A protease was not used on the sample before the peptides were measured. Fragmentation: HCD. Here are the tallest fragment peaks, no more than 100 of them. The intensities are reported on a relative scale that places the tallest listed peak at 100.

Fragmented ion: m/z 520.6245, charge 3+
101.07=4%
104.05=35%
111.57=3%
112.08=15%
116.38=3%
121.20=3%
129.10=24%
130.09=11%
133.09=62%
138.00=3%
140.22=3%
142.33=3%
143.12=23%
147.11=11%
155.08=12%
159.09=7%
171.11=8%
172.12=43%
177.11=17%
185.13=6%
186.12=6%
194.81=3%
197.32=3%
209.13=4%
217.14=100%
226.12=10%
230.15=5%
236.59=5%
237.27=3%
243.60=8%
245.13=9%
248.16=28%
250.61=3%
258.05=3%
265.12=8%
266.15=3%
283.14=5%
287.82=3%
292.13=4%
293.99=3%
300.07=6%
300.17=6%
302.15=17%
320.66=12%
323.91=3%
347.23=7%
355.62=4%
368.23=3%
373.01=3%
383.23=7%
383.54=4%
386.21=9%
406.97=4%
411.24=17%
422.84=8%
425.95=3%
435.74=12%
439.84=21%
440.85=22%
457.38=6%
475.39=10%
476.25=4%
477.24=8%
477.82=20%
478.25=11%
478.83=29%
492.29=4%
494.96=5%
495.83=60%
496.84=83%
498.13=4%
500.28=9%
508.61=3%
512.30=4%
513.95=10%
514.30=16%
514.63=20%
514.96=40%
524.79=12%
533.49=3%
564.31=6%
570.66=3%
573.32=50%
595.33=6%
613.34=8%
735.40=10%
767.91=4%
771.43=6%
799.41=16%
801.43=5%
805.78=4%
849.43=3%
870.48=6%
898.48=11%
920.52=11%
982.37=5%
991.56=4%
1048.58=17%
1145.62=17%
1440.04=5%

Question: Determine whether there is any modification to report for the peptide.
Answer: No modification to report.

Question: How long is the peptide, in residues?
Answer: Residue count: 15.

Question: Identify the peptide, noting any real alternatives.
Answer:
1. MIGLPGAGKTTWVTK, 0.99

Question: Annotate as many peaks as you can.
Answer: 147.11 y1 +K; 248.16 y2 +T; 347.23 y3 +V; 735.40 y6 +TTW; 920.52 y8 +GK; 991.56 y9 +A; 1048.58 y10 +G; 524.79 y10++; 1145.62 y11 +P; 573.32 y11++; 245.13 b2 +MI; 302.15 b3 +G; 512.30 b5 +LP; 129.10 y1-H2O; 130.09 y1-NH3; 230.15 y2-H2O; 564.31 y11-H2O++; 217.14 a2; 514.63 precursor-H2O+++; 514.96 precursor-NH3+++; 226.12 internal PGA; 283.14 internal PGAG; 411.24 internal PGAGK; 104.05 imm(M); 159.09 imm(W)